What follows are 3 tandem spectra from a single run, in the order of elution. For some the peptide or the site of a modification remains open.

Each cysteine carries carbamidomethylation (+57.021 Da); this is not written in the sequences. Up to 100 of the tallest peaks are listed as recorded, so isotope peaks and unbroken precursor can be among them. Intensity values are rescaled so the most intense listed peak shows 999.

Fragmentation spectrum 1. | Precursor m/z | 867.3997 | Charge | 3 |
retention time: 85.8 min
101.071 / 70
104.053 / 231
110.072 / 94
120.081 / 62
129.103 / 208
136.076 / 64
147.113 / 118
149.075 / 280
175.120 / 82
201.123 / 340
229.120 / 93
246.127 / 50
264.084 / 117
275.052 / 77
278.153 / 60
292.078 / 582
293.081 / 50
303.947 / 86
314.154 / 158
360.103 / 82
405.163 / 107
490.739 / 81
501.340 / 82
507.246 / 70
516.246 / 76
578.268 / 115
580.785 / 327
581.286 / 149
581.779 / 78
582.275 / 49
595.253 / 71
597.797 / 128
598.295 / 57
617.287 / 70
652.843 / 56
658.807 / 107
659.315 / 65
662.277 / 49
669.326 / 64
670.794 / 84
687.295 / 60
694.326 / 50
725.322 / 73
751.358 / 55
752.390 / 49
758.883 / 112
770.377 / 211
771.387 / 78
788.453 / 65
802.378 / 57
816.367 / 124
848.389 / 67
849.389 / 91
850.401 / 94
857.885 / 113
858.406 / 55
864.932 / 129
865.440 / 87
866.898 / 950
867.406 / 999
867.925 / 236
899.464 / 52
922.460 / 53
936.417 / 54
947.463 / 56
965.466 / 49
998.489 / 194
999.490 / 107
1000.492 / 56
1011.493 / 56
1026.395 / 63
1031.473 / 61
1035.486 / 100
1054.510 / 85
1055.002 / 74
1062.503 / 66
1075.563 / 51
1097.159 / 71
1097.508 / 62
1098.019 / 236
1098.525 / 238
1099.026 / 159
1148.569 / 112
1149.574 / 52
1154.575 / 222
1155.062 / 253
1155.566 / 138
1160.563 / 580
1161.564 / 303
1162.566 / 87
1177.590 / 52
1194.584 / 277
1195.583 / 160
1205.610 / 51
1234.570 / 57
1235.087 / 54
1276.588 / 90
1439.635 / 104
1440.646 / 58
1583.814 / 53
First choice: MCLSSNGEHPNLVPCDATDLLQK picked at isotope +1
Conf.: strong, 90%
Annotation: 101.071 -> immonium Q | 104.053 -> immonium M | 110.072 -> immonium H | 129.103 -> y1-H2O | 147.113 -> y1 | 264.084 -> a2 | 292.078 -> b2 | 293.081 -> b2 isotope | 405.163 -> b3 | 501.340 -> y4 | 580.785 -> y10++ | 581.286 -> y10++ isotope | 662.277 -> b12-NH3++ | 670.794 -> b12++ | 788.453 -> y7 | 1054.510 -> y19++ | 1098.019 -> y20++ | 1098.525 -> y20++ isotope | 1099.026 -> y20++ 2nd isotope | 1154.575 -> y21++ | 1160.563 -> y10 | 1161.564 -> y10 isotope | 1162.566 -> y10 2nd isotope | 1234.570 -> y22++ | 1439.635 -> b13 | 1440.646 -> b13 isotope | 1583.814 -> y14

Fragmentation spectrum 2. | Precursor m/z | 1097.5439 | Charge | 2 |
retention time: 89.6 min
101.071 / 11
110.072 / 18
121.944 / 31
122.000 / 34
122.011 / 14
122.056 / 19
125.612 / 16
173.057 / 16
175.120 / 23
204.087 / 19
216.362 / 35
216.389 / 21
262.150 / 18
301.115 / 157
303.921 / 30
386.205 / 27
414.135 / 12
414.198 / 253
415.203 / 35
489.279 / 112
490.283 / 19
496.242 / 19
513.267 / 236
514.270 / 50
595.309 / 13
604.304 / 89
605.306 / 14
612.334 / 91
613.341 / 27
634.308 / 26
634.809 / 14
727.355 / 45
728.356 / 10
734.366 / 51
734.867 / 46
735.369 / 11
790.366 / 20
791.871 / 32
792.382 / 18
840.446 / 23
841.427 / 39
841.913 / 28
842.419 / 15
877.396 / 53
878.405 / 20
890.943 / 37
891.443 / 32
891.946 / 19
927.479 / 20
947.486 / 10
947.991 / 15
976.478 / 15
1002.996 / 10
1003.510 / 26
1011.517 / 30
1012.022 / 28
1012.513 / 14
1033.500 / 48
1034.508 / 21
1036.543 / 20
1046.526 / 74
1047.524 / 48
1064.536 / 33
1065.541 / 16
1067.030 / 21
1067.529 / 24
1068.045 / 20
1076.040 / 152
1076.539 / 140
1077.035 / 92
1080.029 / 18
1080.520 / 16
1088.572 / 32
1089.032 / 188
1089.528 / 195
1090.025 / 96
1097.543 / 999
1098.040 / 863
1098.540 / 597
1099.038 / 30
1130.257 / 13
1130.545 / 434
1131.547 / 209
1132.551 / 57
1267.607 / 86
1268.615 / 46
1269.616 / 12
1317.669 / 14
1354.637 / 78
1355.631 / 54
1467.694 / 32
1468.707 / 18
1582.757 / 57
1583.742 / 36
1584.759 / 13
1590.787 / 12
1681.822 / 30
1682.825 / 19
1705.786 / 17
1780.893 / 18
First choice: [+43.0058]-EQIVVDLSHPGVSADDQVSR
Conf.: strong, 90%
Annotation: 101.071 -> immonium Q | 110.072 -> immonium H | 173.057 -> b1 | 175.120 -> y1 | 262.150 -> y2 | 301.115 -> b2 | 386.205 -> a3 | 414.198 -> b3 | 415.203 -> b3 isotope | 489.279 -> y4 | 490.283 -> y4 isotope | 496.242 -> b4-NH3 | 513.267 -> b4 | 514.270 -> b4 isotope | 595.309 -> b5-NH3 | 604.304 -> y5 | 605.306 -> y5 isotope | 612.334 -> b5 | 613.341 -> b5 isotope | 634.308 -> y12++ | 634.809 -> y12++ isotope | 727.355 -> b6 | 728.356 -> b6 isotope | 734.366 -> y14++ | 734.867 -> y14++ isotope | 735.369 -> y14++ 2nd isotope | 790.366 -> y7 | 791.871 -> y15++ | 840.446 -> b7 | 841.427 -> y16++ | 877.396 -> y8 | 878.405 -> y8 isotope | 890.943 -> y17++ | 891.443 -> y17++ isotope | 891.946 -> y17++ 2nd isotope | 927.479 -> b8 | 947.486 -> y18++ | 947.991 -> y18++ isotope | 976.478 -> y9 | 1002.996 -> y19-NH3++ | 1011.517 -> y19++ | 1012.022 -> y19++ isotope | 1033.500 -> y10 | 1034.508 -> y10 isotope | 1036.543 -> a9 | 1046.526 -> b9-H2O | 1047.524 -> b9-H2O isotope | 1064.536 -> b9 | 1065.541 -> b9 isotope | 1089.032 -> precursor-NH3++ | 1089.528 -> precursor-NH3++ isotope | 1090.025 -> precursor-NH3++ 2nd isotope | 1097.543 -> precursor++ | 1098.040 -> precursor++ isotope | 1098.540 -> precursor++ 2nd isotope | 1099.038 -> precursor++ 3rd isotope | 1130.545 -> y11 | 1131.547 -> y11 isotope | 1132.551 -> y11 2nd isotope | 1267.607 -> y12 | 1268.615 -> y12 isotope | 1269.616 -> y12 2nd isotope | 1317.669 -> b12 | 1354.637 -> y13 | 1355.631 -> y13 isotope | 1467.694 -> y14 | 1468.707 -> y14 isotope | 1582.757 -> y15 | 1590.787 -> b15 | 1681.822 -> y16 | 1682.825 -> y16 isotope | 1705.786 -> b16 | 1780.893 -> y17

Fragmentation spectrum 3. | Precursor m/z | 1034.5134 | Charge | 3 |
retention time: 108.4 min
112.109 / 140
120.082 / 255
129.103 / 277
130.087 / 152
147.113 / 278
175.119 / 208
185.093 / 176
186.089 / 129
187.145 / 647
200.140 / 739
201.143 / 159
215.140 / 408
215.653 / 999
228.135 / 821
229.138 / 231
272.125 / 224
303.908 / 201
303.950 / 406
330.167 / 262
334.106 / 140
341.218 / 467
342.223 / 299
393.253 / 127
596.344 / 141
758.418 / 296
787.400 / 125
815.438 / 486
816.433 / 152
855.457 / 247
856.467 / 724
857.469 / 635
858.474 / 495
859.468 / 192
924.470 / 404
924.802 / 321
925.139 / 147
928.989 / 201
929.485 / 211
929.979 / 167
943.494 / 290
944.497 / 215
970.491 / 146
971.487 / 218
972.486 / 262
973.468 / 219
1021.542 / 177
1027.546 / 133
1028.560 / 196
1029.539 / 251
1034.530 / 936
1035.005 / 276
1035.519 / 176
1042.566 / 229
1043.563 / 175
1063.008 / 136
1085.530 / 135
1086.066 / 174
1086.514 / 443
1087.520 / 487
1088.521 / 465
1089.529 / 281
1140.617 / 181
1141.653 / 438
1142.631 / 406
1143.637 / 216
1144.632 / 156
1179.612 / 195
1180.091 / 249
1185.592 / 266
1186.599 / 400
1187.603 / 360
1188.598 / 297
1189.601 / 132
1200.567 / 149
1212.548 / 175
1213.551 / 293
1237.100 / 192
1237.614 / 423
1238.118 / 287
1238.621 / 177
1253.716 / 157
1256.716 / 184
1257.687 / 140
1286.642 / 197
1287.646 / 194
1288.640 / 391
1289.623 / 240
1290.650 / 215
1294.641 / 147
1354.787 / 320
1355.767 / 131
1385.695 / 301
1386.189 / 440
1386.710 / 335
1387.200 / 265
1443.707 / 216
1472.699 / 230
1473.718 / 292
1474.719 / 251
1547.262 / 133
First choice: TLDPSIDGMESLEDLDKVVVQ[+0.9840]GPSTGQLR picked at isotope +1
Conf.: weak, 45%
Runners-up: TLDPSIDGMESLEDLDKVVVQGPSTGQLR picked at isotope +2 (weak, 45%)
Annotation for the first candidate: 175.119 -> y1 | 187.145 -> a2 | 215.140 -> b2 | 330.167 -> b3 | 758.418 -> y7 | 815.438 -> y8 | 924.470 -> y26+++ | 924.802 -> y26+++ isotope | 925.139 -> y26+++ 2nd isotope | 1021.542 -> y19++ | 1086.066 -> y20++ | 1180.091 -> y22++ | 1237.614 -> y23++ | 1238.118 -> y23++ isotope | 1238.621 -> y23++ 2nd isotope | 1443.707 -> y27++

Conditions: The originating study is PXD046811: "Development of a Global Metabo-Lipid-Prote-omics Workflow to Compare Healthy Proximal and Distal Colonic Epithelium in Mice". Species sampled: Mus musculus. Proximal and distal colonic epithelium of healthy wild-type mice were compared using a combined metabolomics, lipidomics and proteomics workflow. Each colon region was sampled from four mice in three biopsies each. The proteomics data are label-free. Experimental condition: genotype: wild type; health: healthy. Digestion enzyme: trypsin. Tandem mass spectra were obtained on Q Exactive HF-X by means of HCD fragmentation.